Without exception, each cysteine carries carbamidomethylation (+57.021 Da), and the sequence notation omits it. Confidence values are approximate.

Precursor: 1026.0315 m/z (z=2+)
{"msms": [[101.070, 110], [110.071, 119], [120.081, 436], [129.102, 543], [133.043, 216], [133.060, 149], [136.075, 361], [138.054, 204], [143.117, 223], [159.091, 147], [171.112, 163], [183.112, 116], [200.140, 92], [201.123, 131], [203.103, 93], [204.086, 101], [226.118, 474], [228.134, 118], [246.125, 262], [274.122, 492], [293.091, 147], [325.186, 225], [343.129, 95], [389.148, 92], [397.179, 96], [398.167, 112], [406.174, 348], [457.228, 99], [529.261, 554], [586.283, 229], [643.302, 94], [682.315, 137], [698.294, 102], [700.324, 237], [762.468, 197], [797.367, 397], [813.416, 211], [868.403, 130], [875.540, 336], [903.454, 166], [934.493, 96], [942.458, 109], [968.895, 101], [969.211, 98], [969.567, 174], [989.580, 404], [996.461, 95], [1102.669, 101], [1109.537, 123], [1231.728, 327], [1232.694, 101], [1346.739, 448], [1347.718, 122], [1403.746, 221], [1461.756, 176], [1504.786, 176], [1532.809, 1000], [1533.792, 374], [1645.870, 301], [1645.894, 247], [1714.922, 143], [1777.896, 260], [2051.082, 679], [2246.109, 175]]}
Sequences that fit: {"APGPRGLIINLEDGEICLN": "confident"}
Mods: only the fixed ones; Calculated monoisotopic mass: 2050.0517 Da; Cleavages seen: 12 of 18; Taxon: Mus musculus; Measured neutral mass: 2050.048 Da
What each peak is:
Imm-C(cam)	133.04
y1	133.06
b3	226.12
y2-H2O	228.13
y3-NH3	389.15
y3	406.17
b8	762.47
b9	875.54
b17^2	903.45
b10	989.58
b11	1102.67
b12	1231.73
b13	1346.74
b14	1403.75
b15	1532.81
b16	1645.89

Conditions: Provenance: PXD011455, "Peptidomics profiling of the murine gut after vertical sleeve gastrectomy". The sample was taken from Mus musculus. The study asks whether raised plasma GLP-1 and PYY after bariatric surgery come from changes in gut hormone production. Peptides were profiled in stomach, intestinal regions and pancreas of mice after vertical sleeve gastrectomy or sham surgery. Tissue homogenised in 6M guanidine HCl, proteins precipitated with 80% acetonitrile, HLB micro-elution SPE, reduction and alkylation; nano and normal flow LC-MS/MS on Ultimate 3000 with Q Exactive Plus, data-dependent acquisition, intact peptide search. Recorded for this sample: extract: 80% acetonitrile supernatant, HLB solid phase extraction, reduced and alkylated peptides. No protease digestion was performed before the peptides were measured.